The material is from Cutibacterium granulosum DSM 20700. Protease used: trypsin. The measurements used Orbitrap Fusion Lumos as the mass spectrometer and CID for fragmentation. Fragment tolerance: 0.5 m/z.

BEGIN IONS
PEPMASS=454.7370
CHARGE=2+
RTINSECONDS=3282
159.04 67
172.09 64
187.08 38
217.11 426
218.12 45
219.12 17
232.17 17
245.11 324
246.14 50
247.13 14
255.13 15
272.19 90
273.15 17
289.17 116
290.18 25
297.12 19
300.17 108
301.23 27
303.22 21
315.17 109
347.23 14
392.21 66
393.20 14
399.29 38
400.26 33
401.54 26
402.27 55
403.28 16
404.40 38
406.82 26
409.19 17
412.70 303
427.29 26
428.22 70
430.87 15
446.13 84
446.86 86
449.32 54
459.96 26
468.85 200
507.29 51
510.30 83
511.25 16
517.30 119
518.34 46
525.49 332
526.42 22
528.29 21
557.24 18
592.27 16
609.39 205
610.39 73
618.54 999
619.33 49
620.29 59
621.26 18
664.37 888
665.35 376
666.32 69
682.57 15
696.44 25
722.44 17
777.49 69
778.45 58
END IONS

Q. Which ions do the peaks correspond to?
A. y2 at 232.17 | y3 at 289.17 | y4 at 402.27 | y5 at 517.30 | y6 at 664.37 | y7 at 777.49 | b2 at 245.11 | b3 at 392.21 | b4 at 507.29 | b5 at 620.29 | y3-NH3 at 272.19 | a2 at 217.11 | b3 iso1 at 393.20 | y4 iso1 at 403.28 | y5 iso1 at 518.34 | b5 iso1 at 621.26 | y6 iso1 at 665.35

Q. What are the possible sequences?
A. MLFDLGGR
Reliability: 99%
Other possibilities: n/a

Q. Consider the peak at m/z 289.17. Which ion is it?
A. What appears at m/z 289.17 is y3, namely the last 3 residues (GGR), charge 1+.

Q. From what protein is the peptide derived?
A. Metal-dependent phosphoesterase (H641_02262, U1GIB9), residues 230 to 237; number of other genes with the same peptide: 1.

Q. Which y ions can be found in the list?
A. y2, y3, y4, y5, y6 and y7.

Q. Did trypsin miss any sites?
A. None present.